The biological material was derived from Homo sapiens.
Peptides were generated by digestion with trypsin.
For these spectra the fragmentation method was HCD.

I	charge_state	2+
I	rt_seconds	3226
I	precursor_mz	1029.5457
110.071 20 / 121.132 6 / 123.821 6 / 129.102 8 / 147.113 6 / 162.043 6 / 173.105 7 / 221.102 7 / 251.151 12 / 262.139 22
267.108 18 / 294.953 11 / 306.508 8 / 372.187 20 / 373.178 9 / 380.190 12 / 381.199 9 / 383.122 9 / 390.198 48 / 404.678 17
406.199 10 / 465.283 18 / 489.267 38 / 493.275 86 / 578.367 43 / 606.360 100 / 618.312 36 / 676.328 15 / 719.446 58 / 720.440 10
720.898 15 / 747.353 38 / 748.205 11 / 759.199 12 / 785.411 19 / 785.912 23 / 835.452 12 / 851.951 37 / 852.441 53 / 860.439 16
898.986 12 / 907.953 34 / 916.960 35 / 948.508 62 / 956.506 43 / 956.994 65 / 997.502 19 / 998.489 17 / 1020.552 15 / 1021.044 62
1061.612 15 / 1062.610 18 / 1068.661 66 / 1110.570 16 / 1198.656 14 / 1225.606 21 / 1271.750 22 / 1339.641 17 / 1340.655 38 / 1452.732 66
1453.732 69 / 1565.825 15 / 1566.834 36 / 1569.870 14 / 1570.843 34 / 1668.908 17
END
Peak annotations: 606.360 (b5) | 493.275 (b4) | 1453.732 (y12 isotope) | 1452.732 (y12) | 1021.044 (precursor-NH3++) | 948.508 (b8) | 719.446 (b6) | 390.198 (y3) | 956.506 (b16++) | 578.367 (a5) | 747.353 (y6) | 489.267 (y4) | 851.951 (y14++) | 618.312 (y5) | 907.953 (y15-NH3++) | 785.912 (b13++ isotope) | 262.139 (y2) | 1225.606 (y10) | 110.071 (H immonium) | 372.187 (y3-H2O) | 785.411 (b13++) | 997.502 (y8) | 1062.610 (b9 isotope) | 267.108 (internal EH) | 465.283 (a4) | 1668.908 (b14) | 1339.641 (y11) | 860.439 (y7) | 1110.570 (y9) | 720.898 (b12++) | 1020.552 (precursor-H2O++) | 1061.612 (b9) | 1565.825 (y13) | 1198.656 (b10) | 251.151 (internal HL) | 898.986 (b15++) | 373.178 (y3-NH3) | 129.102 (y1-H2O) | 147.113 (y1)
Rank 1: ILEHLLNDLHLEEVQDK (very strong, 99%)
PTMs: none | Chemical formula: C91H148N24O30 | Calculated monoisotopic mass: 2057.0793 Da | Intensity explained: 69% | Backbone bonds with an ion: 14 of 16 | Protein: Rap guanine nucleotide exchange factor 5 (RAPGEF5, Q92565) | Precursor neutral mass: 2057.077 Da